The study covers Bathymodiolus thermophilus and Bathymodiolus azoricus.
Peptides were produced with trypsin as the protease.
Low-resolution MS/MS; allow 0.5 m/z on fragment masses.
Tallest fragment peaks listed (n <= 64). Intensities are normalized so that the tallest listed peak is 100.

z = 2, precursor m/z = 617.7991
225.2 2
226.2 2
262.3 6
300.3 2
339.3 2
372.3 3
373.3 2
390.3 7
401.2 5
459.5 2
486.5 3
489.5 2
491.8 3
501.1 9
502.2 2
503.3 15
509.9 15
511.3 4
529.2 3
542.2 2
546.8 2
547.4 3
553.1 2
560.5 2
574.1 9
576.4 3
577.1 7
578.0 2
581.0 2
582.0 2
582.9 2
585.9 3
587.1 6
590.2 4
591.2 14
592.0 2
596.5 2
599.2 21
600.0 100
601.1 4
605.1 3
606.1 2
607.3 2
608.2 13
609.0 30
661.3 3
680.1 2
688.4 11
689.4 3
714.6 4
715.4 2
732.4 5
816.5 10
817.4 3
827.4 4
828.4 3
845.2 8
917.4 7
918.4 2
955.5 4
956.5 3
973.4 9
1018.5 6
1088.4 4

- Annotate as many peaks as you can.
  - 262.3: y2
- 390.3: y3
- 503.3: y4
- 574.1: y5
- 688.4: y6
- 816.5: y7
- 917.4: y8
- 1018.5: y9
- 509.9: y9^2+
- 547.4: b5
- 661.3: b6
- 732.4: b7
- 973.4: b9
- 1088.4: b10
- 372.3: y3-H2O
- 501.1: y9-H2O^2+
- 300.3: b3-H2O
- 401.2: b4-H2O
- 529.2: b5-H2O
- 827.4: b8-H2O
- 955.5: b9-H2O
- 609.0: parent-H2O^2+
- 689.4: y6 iso1
- 918.4: y8 iso1

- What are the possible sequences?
  1. DTTTQNALQDK 99%

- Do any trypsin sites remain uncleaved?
  None were missed.

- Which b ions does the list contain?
  b5, b6, b7, b9 and b10.

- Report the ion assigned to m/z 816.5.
  m/z 816.5, ion y7, the last 7 residues (QNALQDK), charge 1+.

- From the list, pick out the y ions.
  y2, y3, y4, y5, y6, y7, y8 and y9.